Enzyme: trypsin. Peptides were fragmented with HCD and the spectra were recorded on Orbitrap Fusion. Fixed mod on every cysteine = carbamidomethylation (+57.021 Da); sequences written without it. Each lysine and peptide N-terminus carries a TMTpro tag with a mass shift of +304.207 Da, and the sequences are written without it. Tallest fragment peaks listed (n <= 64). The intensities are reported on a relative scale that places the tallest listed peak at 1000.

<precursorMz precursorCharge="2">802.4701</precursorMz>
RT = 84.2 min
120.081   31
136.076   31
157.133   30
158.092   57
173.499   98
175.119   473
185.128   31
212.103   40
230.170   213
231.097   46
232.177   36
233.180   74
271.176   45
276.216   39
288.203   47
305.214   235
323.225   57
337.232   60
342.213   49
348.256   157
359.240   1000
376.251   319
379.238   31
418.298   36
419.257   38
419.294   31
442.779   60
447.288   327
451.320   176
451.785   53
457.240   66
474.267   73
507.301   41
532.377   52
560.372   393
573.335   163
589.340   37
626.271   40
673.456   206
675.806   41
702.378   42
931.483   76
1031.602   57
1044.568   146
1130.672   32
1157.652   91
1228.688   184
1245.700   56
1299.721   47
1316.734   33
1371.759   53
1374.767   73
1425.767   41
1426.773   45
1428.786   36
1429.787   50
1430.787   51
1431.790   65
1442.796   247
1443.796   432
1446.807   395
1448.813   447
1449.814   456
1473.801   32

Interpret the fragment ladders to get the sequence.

The precursor ion (m/z 802.4701, charge 2+) has a neutral mass of 1602.926 Da.

y-ion series, C-terminus onward, starting at 19.018 (water plus a proton):
y1 175.119: +156.101 = R
y2 288.203: +113.084 = L/I
y3 359.240: +71.037 = A
y4 474.267: +115.027 = D
y5 573.335: +99.068 = V
y6 702.378: +129.043 = E
y8 931.483: +229.105 = a gap that fits Q + T (order open)
y9 1044.568: +113.085 = L/I
y10 1157.652: +113.084 = L/I
y11 1228.688: +71.036 = A
Last y -> MH+ (whole peptide): 375.24 = A with the terminal +304.21

With a proton (1.007) as the starting point, the b ladder from the N-terminus reads:
b1 376.251: +375.244 = A with the terminal +304.21
b2 447.288: +71.037 = A
b3 560.372: +113.084 = L/I
b4 673.456: +113.084 = L/I
b 1031.602: +358.146 = an open gap
b 1130.672: +99.070 = V
b 1245.700: +115.028 = D
b 1316.734: +71.034 = A
What is left from the last b ion to MH+ less water: 269.19 = a gap that fits L/I + R (order open)

So far the sequence reads AALL[229.105]EVDALR, with masses in place of the unread parts. Each L may be isoleucine.

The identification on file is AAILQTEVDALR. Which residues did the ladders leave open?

Gap 229.105 -> QT (229.106)
Total: 1602.927 Da calculated, 1602.926 Da from the precursor.

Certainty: firm
Annotation: 157.133 -> int AI-CO | 158.092 -> y1-NH3 | 175.119 -> y1 | 185.128 -> int AI | 231.097 -> int TE | 271.176 -> y2-NH3 | 288.203 -> y2 | 305.214 -> tag ion | 342.213 -> y3-NH3 | 348.256 -> a1 | 359.240 -> y3 | 376.251 -> b1 | 419.294 -> a2 | 447.288 -> b2 | 457.240 -> y4-NH3 | 474.267 -> y4 | 532.377 -> a3 | 560.372 -> b3 | 573.335 -> y5 | 673.456 -> b4 | 702.378 -> y6 | 931.483 -> y8 | 1031.602 -> b7 | 1044.568 -> y9 | 1130.672 -> b8 | 1157.652 -> y10 | 1228.688 -> y11 | 1245.700 -> b9 | 1299.721 -> b10-NH3 | 1316.734 -> b10